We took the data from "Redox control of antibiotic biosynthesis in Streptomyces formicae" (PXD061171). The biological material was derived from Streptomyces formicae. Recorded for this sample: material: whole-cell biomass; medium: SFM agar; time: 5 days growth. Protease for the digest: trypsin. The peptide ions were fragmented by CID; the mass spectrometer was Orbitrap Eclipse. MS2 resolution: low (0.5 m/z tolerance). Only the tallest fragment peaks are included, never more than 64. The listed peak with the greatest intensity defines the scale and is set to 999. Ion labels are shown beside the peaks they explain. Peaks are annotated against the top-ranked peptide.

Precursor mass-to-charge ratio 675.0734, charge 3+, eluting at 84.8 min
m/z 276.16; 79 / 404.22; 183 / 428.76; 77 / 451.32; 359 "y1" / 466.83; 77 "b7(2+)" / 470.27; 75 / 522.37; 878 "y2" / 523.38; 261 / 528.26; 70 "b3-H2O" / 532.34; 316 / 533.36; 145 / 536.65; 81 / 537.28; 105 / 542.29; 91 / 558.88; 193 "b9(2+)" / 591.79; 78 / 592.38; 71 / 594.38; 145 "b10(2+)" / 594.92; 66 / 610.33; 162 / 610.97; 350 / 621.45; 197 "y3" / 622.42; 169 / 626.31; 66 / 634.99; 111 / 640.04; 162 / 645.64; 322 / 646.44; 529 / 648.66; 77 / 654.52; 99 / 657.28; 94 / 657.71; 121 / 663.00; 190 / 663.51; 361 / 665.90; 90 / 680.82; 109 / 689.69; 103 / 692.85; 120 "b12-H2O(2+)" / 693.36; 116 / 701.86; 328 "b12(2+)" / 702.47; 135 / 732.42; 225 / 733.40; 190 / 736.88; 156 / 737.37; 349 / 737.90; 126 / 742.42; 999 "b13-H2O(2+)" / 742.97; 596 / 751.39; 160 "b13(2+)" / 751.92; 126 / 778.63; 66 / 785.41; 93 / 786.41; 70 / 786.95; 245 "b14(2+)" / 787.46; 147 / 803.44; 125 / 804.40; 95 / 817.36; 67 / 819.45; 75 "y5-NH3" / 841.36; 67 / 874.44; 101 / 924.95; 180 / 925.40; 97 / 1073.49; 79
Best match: [TMTpro]-GLAESLGLAANTVAK[TMTpro]
Confidence: toss-up, 60%